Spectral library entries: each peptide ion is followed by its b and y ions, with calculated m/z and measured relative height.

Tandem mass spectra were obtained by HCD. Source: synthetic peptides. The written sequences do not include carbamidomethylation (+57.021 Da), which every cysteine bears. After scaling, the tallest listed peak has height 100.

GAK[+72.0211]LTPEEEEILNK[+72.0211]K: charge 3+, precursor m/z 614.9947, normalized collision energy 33
(129.066) 6 (b2)
(147.113) 24 (y1)
(272.160) 39 (b5^2+)
(287.682) 5 (y4^2+)
(320.687) 2 (b6^2+)
(329.182) 69 (b3)
(344.224) 4 (y5^2+)
(347.229) 42 (y2)
(385.208) 5 (b7^2+)
(442.266) 19 (b4)
(461.272) 66 (y3)
(543.314) 48 (b5)
(574.356) 100 (y4)
(640.366) 5 (b6)
(650.835) 11 (y10^2+)
(687.440) 47 (y5)
(769.409) 9 (b7)
(816.483) 33 (y6)
(898.452) 8 (b8)
(945.525) 18 (y7)
(1027.494) 6 (b9)
(1074.568) 14 (y8)
(1156.537) 9 (b10)
(1203.610) 6 (y9)

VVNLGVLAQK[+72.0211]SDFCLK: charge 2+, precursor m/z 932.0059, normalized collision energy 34
(147.113) 25 (y1)
(199.144) 48 (b2)
(260.197) 22 (y2)
(313.187) 100 (b3)
(426.271) 8 (b4)
(483.293) 40 (b5)
(582.361) 13 (b6)
(1437.741) 18 (y12)

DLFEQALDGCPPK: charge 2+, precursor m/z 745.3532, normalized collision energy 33
(147.113) 6 (y1)
(229.118) 33 (b2)
(244.166) 16 (y2)
(341.218) 100 (y3)
(376.187) 12 (b3)
(493.242) 1 (y9^2+)
(501.249) 5 (y4)
(505.229) 5 (b4)
(558.270) 24 (y5)
(631.298) 1 (y11^2+)
(633.288) 2 (b5)
(673.297) 26 (y6)
(704.325) 7 (b6)
(786.381) 28 (y7)
(817.409) 1 (b7)
(857.419) 34 (y8)
(985.477) 16 (y9)
(1114.520) 17 (y10)
(1261.588) 7 (y11)

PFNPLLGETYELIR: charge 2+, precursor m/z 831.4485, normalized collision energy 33
(175.119) 23 (y1)
(245.128) 53 (b2)
(288.203) 4 (y2)
(359.171) 56 (b3)
(401.287) 8 (y3)
(456.224) 13 (b4)
(530.330) 3 (y4)
(569.308) 10 (b5)
(652.366) 6 (y11^2+)
(682.392) 4 (b6)
(693.393) 5 (y5)
(794.441) 17 (y6)
(923.483) 10 (y7)
(980.505) 92 (y8)
(1093.589) 56 (y9)
(1206.673) 14 (y10)
(1303.726) 100 (y11)
(1417.769) 26 (y12)
(1564.837) 5 (y13)